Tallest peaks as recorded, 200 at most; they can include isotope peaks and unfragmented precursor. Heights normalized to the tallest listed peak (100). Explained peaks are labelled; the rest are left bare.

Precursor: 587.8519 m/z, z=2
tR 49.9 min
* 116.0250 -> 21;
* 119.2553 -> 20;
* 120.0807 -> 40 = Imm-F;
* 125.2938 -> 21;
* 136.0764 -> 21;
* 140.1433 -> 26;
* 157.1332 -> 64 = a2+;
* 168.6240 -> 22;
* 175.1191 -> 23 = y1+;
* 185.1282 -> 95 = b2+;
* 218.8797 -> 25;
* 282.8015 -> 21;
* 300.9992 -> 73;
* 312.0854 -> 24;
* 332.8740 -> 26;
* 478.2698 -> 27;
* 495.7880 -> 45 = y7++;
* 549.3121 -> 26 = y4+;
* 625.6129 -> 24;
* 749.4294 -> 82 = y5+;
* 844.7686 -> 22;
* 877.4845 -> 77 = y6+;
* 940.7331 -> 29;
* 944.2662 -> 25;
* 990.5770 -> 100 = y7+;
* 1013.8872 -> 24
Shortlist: {"ALLQK[+72.0211]NFLR": 0.90}
Elemental formula: C54H91N15O14; Error: +1.9 ppm; Share of listed intensity explained: 55%; Bonds covered: 5 of 8; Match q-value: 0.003; Precursor neutral mass: 1173.689 Da; Order taken from the database: A1-L2, N6-L8

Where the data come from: Source species: Frankliniella sp. BIOUG14947-G11. The digest was prepared with trypsin. MS/MS on Q Exactive HF, fragmentation by HCD.